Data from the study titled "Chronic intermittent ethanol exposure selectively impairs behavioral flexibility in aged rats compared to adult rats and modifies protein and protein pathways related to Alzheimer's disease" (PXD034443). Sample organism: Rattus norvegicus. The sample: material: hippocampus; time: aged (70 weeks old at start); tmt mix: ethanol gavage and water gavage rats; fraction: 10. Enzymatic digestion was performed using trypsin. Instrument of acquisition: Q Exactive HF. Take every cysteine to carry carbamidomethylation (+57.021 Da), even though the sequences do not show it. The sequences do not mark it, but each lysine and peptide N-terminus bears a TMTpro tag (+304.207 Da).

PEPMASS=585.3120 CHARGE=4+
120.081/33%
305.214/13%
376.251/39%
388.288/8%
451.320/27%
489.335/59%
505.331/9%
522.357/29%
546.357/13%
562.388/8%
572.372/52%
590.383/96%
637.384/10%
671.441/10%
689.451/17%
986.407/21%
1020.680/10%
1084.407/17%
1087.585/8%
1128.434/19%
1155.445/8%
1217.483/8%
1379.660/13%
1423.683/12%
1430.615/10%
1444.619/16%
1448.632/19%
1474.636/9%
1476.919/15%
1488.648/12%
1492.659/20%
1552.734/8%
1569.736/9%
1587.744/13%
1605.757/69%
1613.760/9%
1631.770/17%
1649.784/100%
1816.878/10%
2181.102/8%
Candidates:
1) ALTVPELTQQMFDAK plus a calcium ion in place of two protons (+37.947 Da), site not determined 90%
Observed mass: 2337.219 Da
Fragment assignments: y1 +K at 451.32, y2 +A at 522.36, y9 at 1423.68, y10 +E at 1552.73, y11 +P at 1649.78, b1 +A at 376.25, b2 +L at 489.34, b3 +T at 590.38, b4 +V at 689.45, b13 at 1816.88, y2-NH3 at 505.33, y11-H2O at 1631.77, b3-H2O at 572.37, b4-H2O at 671.44, a3 at 562.39, F immonium at 120.08, tag ion at 305.21